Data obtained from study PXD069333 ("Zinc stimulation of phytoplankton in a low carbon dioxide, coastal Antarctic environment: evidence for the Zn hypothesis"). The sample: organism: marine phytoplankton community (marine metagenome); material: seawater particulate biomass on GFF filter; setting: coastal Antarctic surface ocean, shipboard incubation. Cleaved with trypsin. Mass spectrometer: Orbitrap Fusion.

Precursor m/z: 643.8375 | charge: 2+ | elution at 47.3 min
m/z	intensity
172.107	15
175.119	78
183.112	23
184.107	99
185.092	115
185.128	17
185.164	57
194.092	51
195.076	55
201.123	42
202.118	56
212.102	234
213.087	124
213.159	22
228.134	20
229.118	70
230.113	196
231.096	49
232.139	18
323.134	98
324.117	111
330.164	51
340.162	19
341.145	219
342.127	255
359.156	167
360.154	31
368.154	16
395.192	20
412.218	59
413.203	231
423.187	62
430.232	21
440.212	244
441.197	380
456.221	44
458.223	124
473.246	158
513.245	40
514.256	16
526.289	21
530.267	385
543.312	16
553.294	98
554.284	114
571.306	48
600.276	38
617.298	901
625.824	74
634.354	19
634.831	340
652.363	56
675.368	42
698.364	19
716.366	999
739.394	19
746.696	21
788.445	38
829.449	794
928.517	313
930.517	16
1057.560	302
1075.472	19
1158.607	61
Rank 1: QTEVIVSGPGSGR
How sure: 99%
Mods: none; Calculated mass: 1285.6626 Da; Mass error: -1.7 ppm; Cleavages seen: 10 of 12; Precursor neutral mass: 1285.660 Da
Assigned peaks:
175.12	y1
185.16	internal VI-CO
201.12	internal EV-CO
202.12	a2
212.10	b2-H2O
213.09	b2-NH3
213.16	internal VI
229.12	internal EV
230.11	b2
231.10	internal TE
232.14	y2
330.16	internal TEV
341.15	b3-H2O
342.13	b3-NH3
359.16	b3
430.23	a4
440.21	b4-H2O
441.20	b4-NH3
456.22	y5-NH3
458.22	b4
473.25	y5
513.25	y6-NH3
530.27	y6
543.31	a5
553.29	b5-H2O
554.28	b5-NH3
571.31	b5
600.28	y7-NH3
617.30	y7
634.83	precursor-H2O^2
652.36	b6-H2O
716.37	y8
739.39	b7-H2O
829.45	y9
928.52	y10
1057.56	y11
1158.61	y12